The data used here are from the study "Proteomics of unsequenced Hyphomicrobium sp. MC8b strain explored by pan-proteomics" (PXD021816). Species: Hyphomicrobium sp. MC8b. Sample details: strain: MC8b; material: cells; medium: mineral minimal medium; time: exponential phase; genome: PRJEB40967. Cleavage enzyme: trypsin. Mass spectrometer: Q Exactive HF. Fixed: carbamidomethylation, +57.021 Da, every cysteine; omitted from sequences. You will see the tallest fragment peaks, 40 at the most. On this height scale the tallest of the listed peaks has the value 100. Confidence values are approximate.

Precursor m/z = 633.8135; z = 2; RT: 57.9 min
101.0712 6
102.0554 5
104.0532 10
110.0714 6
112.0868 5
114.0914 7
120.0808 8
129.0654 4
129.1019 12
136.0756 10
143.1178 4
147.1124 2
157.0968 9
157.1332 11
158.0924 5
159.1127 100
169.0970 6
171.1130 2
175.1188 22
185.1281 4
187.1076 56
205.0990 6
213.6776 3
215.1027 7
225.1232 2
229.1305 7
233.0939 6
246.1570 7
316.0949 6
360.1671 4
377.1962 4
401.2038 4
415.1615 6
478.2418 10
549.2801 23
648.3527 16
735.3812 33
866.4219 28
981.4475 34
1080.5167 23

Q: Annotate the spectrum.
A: 175.1188: y1, 246.1570: y2, 377.1962: y3, 478.2418: y4, 549.2801: y5, 648.3527: y6, 735.3812: y7, 866.4219: y8, 981.4475: y9, 1080.5167: y10, 187.1076: b2, 401.2038: b4, 158.0924: y1-NH3, 229.1305: y2-NH3, 360.1671: y3-NH3, 169.0970: b2-H2O, 159.1127: a2, 143.1178: internal VA-CO, 171.1130: internal VA, 205.0990: internal TM-CO, 215.1027: internal VD, 233.0939: internal TM, 104.0532: imm. M, 112.0868: imm. R-NH3

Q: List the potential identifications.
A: SVVDMSVATMAR, very strong, 99%

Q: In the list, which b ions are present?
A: b2 and b4.

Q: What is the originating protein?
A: 4-hydroxy-tetrahydrodipicolinate synthase (dapA, A0A1I7N1P1, Hyphomicrobium facile), residues 138 to 149.